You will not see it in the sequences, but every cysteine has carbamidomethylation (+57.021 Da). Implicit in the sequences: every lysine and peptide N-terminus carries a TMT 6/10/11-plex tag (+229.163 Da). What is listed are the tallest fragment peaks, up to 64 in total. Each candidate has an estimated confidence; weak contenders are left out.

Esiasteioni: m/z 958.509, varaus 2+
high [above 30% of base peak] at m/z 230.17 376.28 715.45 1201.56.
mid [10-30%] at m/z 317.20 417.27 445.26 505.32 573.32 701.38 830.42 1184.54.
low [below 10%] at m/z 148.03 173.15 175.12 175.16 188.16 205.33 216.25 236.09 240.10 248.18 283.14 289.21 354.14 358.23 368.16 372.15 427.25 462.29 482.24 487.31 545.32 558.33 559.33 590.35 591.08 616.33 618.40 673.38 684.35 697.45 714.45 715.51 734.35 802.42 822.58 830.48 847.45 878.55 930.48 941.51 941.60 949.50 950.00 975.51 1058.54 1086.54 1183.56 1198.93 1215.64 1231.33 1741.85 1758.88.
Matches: {"SQQQEQQDPLEK": "99%"}
Mods: only the fixed ones | Calculated mass: 1915.0053 Da | Matched intensity: 79% | Neutral mass: 1915.003 Da | Order not shown by the fragments: none
Ion assignments: tag ion 230.17, a1 289.21, b1 317.20, internal QQD 372.15, y1 376.28, a2 417.27, b2-H2O 427.25, b2 445.26, y2-H2O 487.31, y2 505.32, a3 545.32, b3 573.32, y3 618.40, a4 673.38, b4-NH3 684.35, y4-H2O 697.45, b4 701.38, y4 715.45, a5 802.42, b5 830.42, y5 830.48, y6-NH3 941.51, prec-H2O²⁺ 949.50, prec-NH3²⁺ 950.00, a7 1058.54, b7 1086.54, b8-H2O 1183.56, b8-NH3 1184.54, b8 1201.56, y8 1215.64

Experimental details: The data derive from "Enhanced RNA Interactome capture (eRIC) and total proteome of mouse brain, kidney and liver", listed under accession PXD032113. Organism(s): Mus musculus. Conditions of this sample: strain: C57BL/6J; genotype: wild type. Digestion: trypsin. The mass spectrometer used for acquisition was Orbitrap Fusion Lumos.